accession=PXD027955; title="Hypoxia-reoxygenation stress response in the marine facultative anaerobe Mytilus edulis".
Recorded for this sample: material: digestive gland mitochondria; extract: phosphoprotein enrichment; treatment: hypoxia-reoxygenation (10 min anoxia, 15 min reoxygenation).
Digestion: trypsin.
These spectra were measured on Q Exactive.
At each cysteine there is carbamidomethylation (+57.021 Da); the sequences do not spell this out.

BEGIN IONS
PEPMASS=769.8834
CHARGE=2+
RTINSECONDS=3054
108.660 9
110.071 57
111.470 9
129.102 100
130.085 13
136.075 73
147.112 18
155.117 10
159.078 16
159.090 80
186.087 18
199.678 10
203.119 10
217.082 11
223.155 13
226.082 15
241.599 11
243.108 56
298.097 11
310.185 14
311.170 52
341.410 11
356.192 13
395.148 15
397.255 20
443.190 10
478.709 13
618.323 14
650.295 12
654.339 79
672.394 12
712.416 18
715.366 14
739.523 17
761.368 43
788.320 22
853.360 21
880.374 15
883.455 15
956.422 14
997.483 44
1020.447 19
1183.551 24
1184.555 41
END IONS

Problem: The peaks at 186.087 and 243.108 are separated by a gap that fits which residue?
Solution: The two peaks differ by 57.021; this matches glycine (G), residue mass 57.021.

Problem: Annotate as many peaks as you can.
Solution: immonium H at 110.071; y1-18 at 129.102; y1-17 at 130.085; y1 at 147.112; immonium W at 159.090; b2 at 186.087; b3-17 at 226.082; b3 at 243.108; internal CH at 298.097; b4 at 356.192; internal PCH at 395.148; y3 at 397.255; y5 at 654.339; p-17^2 at 761.368; y8 at 997.483; y9 at 1183.551

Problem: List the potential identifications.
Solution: QGGIWNTQPCHIK, 99%